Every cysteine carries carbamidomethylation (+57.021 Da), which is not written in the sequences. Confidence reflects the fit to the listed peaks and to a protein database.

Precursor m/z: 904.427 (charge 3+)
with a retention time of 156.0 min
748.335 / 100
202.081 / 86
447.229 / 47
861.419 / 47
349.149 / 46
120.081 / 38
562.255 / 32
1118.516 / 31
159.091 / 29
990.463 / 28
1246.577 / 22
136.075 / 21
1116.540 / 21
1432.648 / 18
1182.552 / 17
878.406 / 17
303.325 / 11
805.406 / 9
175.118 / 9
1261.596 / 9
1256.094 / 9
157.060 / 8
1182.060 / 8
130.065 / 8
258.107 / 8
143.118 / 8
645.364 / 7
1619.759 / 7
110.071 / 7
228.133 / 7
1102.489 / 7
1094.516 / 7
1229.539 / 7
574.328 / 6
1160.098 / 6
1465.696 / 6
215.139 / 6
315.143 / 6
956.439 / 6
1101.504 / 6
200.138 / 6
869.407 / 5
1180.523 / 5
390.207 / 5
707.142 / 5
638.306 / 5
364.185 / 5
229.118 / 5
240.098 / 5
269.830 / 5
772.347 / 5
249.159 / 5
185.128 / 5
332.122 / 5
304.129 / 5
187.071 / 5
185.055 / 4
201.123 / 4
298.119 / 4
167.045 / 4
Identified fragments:
- 175.118: y1
- 447.229: y4
- 562.255: y5
- 748.335: y6
- 861.419: y7
- 990.463: y8
- 1118.516: y9
- 1246.577: y10
- 1432.648: y11
- 878.406: y14++
- 1116.540: y18++
- 1182.060: y19++
- 202.081: b2
- 349.149: b3
- 1465.696: b12
- 1229.539: y10-NH3
- 869.407: y14-H2O++
- 185.055: b2-NH3
- 332.122: b3-NH3
- 1261.596: b11-H2O
- 240.098: internal-QE-H2O
- 258.107: internal-QE
- 315.143: internal-WQ
- 364.185: internal-SYL
- 110.071: imm H
- 120.081: imm F
- 136.075: imm Y
- 159.091: imm W
- 1182.552: y19++ 13C
Leading candidate: SNFMSYLIHSVWQQEIWDSNAR
Est. probability: 99%
Molecular formula: C122H175N33O36S; Calculated mass: 2710.2598 Da; Bonds covered: 13 of 21; Order taken from the database: S1-N2, S5-I8, H9-V11, S19-A21

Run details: Recorded for this sample: organism: microbial mat metagenome (Epsilon- and Gammaproteobacteria); material: filamentous microbial biofilm; setting: shallow-water marine gas vent, about 3 m depth; extract: total protein, Laemmli buffer and urea, in-gel trypsin digest; method: label-free nanoLC-MS/MS, C18, Q Exactive HF, data-dependent acquisition. Digestion of the proteins employed trypsin.